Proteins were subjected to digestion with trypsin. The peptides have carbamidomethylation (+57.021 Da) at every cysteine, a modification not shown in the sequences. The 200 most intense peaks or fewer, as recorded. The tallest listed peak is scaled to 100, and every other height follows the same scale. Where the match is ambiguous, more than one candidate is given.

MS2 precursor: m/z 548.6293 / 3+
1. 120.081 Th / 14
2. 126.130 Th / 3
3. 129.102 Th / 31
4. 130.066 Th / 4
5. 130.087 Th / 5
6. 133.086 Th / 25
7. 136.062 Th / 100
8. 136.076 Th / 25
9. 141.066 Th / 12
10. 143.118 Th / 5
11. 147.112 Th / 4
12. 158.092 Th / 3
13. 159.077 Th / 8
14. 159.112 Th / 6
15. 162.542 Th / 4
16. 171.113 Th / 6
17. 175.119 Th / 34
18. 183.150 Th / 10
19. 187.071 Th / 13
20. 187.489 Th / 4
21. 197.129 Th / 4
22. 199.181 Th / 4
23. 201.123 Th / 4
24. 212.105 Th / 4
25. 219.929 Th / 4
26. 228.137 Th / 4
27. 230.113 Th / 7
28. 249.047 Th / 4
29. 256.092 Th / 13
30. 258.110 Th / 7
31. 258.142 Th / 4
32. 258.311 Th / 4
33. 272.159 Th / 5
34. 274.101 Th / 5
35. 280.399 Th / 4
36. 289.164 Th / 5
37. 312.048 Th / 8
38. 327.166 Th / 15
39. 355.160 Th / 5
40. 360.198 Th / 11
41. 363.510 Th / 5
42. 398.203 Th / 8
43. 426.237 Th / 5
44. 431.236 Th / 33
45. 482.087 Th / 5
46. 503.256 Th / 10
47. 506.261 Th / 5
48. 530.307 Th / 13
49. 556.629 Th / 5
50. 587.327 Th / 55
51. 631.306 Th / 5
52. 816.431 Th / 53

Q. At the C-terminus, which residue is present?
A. Arginine (R)

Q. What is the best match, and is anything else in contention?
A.
  ADSVASALITQGVAANR | almost certain, 99%

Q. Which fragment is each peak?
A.
| m/z | ion |
|---|---|
| 175.119 | y1 |
| 289.164 | y2 |
| 360.198 | y3 |
| 431.236 | y4 |
| 530.307 | y5 |
| 587.327 | y6 |
| 816.431 | y8 |
| 187.071 | b2 |
| 274.101 | b3 |
| 158.092 | y1-NH3 |
| 256.092 | b3-H2O |
| 355.160 | b4-H2O |
| 159.077 | a2 |
| 212.105 | internal-ASA-H2O |
| 230.113 | internal-ASA |
| 258.142 | internal-SVA |
| 272.159 | internal-SAL |

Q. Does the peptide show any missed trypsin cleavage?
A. Zero.